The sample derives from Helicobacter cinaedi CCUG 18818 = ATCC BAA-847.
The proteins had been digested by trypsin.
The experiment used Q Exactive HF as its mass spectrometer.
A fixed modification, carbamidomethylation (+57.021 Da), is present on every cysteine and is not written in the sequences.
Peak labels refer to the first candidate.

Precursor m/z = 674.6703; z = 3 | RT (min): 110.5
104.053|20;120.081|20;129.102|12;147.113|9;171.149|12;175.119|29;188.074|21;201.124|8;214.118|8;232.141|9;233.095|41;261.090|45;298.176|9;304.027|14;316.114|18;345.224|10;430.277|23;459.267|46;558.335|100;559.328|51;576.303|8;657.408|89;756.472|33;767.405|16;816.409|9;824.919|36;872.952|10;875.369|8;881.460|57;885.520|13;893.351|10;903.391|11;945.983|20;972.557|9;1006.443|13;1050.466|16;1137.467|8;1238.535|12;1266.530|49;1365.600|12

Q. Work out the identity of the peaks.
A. 175.119 y1; 232.141 y2; 345.224 y3; 459.267 y4; 558.335 y5; 657.408 y6; 756.472 y7; 885.520 y8; 767.405 y13(2+); 824.919 y14(2+); 881.460 y15(2+); 945.983 y16(2+); 261.090 b2; 903.391 b7; 1050.466 b8; 1266.530 b10; 1365.600 b11; 816.409 y14-NH3(2+); 872.952 y15-NH3(2+); 233.095 a2; 1238.535 a10; 214.118 internal VN; 104.053 imm M; 120.081 imm F

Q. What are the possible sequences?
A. MEIN[Deamidated]REEFSEVVVNIGR (0.99)